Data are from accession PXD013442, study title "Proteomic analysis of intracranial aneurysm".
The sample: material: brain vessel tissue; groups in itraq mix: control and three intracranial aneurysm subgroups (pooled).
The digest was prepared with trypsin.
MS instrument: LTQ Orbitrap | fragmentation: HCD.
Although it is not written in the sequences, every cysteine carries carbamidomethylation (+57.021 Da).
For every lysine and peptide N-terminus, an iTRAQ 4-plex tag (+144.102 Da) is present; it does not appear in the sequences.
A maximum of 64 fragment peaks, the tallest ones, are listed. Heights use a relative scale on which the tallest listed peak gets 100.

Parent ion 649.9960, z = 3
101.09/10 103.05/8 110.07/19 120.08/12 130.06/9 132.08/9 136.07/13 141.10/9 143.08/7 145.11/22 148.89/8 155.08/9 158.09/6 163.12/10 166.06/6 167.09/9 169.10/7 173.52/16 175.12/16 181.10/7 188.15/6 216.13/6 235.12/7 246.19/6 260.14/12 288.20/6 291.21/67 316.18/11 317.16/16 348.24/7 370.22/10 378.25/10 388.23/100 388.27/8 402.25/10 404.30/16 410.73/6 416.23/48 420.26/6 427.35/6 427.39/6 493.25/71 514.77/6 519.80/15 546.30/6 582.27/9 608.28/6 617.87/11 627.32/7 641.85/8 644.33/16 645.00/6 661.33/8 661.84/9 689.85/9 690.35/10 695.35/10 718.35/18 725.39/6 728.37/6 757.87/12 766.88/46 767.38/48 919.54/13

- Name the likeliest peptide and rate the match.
  DGVPGGPGETGKN[Deamidated]GGFGR (almost certain, 99%)

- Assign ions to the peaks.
  F immonium at 120.08, cleaved tag at 145.11, internal-PG at 155.08, y1-NH3+ at 158.09, y1+ at 175.12, b1+ at 260.14, b2+ at 317.16, a3+ at 388.23, b3+ at 416.23, y5+ at 493.25, internal-TGKN[Deamidated] at 546.30, y6+ at 608.28, b6+ at 627.32, precursor-NH3+++ at 644.33, y12++ at 661.33, y12++ M+1 at 661.84, y13++ at 689.85, y13++ M+1 at 690.35, y14++ at 718.35, b13++ at 728.37, y15-H2O++ at 757.87, y15++ at 766.88, y15++ M+1 at 767.38